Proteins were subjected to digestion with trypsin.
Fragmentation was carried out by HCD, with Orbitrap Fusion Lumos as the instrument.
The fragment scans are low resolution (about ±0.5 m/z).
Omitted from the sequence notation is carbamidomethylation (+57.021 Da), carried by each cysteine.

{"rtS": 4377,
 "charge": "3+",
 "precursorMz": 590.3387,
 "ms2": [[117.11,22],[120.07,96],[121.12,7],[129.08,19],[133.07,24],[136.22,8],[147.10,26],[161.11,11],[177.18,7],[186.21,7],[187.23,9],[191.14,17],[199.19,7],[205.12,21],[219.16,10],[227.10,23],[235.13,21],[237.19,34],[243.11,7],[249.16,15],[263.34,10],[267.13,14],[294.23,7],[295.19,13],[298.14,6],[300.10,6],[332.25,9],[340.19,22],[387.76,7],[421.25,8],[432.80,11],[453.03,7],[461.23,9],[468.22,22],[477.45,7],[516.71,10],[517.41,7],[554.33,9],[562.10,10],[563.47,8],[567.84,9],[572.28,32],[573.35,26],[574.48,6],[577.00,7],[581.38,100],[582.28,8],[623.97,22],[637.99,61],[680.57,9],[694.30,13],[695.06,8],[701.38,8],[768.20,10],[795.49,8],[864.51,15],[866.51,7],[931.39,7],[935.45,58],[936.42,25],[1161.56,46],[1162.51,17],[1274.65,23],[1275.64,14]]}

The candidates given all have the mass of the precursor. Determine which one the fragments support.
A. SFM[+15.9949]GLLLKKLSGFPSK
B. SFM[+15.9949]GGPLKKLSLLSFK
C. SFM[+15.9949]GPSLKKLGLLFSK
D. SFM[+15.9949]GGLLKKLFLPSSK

Answer: C

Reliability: 0.98
Fragment ions:
147.10: y1 +K
191.14: y3^2 +FS
517.41: y9^2
694.30: y13^2
768.20: y14^2 +M[+15.9949]
235.13: b2 +SF
864.51: b8
432.80: b8^2
581.38: b11^2 +KLG
637.99: b12^2 +L
129.08: y1-H2O
421.25: b4-H2O
120.07: immonium F